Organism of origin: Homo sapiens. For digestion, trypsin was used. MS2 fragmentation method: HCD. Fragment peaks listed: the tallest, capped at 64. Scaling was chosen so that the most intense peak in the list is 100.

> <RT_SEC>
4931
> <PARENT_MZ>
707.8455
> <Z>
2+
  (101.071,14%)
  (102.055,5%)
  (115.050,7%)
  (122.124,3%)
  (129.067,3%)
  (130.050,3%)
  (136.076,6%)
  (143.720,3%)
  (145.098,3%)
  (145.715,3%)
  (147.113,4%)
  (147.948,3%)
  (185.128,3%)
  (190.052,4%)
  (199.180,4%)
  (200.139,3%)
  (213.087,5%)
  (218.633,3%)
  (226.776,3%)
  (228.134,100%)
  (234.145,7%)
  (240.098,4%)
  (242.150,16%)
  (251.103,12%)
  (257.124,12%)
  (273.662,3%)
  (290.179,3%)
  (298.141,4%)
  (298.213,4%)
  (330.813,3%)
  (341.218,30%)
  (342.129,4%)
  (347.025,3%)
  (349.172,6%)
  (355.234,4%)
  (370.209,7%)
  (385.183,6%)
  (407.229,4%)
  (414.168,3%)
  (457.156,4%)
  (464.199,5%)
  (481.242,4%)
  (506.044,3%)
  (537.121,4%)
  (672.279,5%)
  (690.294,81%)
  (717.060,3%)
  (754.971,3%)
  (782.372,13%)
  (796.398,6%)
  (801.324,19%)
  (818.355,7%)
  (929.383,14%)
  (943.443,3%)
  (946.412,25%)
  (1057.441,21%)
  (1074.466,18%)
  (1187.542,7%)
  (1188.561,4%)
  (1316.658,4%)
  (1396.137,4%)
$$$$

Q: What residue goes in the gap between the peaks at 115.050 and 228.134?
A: The spacing of 113.084 matches leucine or isoleucine (L/I), whose residue mass is 113.084.

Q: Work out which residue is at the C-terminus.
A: Lysine, symbol K.

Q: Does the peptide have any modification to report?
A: Yes, namely carbamylation on the N-terminus.

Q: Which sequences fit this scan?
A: (carb)-ALLQQQPEDDSK
Assignment confidence: secure, 99%

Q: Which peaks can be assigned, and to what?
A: 147.11 y1 | 234.15 y2 | 349.17 y3 | 464.20 y4 | 690.29 y6 | 818.36 y7 | 946.41 y8 | 1074.47 y9 | 115.05 b1 | 228.13 b2 | 341.22 b3 | 672.28 y6-H2O | 801.32 y7-NH3 | 929.38 y8-NH3 | 1057.44 y9-NH3 | 200.14 a2 | 242.15 int LQ | 257.12 int QQ | 342.13 int PED | 355.23 int LLQ | 370.21 int LQQ | 385.18 int QQQ | 457.16 int PEDD | 101.07 Q immonium | 102.06 E immonium

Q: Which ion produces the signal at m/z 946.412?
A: m/z 946.412 is y8: the last 8 residues (QQPEDDSK), charge 1+.